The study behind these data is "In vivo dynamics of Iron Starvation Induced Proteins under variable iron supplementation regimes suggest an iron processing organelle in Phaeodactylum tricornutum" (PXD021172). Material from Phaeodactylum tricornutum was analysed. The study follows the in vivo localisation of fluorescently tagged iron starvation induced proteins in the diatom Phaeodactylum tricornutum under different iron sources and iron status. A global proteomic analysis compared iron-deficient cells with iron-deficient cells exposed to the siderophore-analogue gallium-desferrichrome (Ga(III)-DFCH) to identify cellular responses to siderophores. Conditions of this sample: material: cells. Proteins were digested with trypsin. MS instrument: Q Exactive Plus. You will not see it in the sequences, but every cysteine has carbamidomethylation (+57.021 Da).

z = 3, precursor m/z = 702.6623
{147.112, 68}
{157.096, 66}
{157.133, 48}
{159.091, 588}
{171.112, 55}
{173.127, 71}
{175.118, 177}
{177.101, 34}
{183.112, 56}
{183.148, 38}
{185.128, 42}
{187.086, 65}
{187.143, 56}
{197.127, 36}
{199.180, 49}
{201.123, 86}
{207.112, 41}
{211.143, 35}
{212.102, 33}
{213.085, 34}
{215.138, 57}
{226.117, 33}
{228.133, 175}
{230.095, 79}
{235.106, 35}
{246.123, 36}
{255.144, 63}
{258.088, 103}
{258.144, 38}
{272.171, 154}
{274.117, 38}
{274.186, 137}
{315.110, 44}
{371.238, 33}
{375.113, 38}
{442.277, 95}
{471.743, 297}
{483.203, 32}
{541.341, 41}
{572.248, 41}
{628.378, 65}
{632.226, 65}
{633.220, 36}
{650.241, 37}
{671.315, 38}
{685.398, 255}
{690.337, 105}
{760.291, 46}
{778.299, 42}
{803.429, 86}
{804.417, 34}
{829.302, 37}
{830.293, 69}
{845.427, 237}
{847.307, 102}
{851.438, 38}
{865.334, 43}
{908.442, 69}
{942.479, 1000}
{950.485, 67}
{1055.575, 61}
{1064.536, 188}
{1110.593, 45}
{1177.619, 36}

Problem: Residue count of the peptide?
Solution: The peptide is 19 residues long.

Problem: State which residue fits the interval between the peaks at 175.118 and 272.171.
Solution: Gap 97.053: proline (P), residue mass 97.053.

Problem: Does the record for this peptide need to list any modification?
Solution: No modifications to list.

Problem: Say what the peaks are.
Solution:
* 159.091 = immonium W
* 171.112 = int(VA)
* 175.118 = y1
* 183.148 = int(LP-28)
* 197.127 = int(VP)
* 211.143 = int(LP)
* 230.095 = int(PC-28)
* 246.123 = int(SW-28)
* 255.144 = y2-17
* 258.088 = int(PC)
* 258.144 = int(SVA)
* 272.171 = y2
* 274.117 = int(SW)
* 315.110 = int(PCG)
* 371.238 = y3
* 375.113 = int(GSDD)
* 442.277 = y4
* 471.743 = y9^2
* 541.341 = y5
* 572.248 = int(PCGSVA)
* 628.378 = y6
* 632.226 = b6-18
* 633.220 = b6-17
* 650.241 = b6
* 685.398 = y7
* 760.291 = b7-18
* 778.299 = b7
* 845.427 = y8
* 865.334 = b8
* 942.479 = y9

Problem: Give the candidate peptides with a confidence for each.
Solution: QFGSDDQSWLPCGSVAVPR
Confidence in the match: high

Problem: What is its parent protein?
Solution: Uncharacterized protein (PHATRDRAFT_41522, B7GEF9), residues 79 to 97.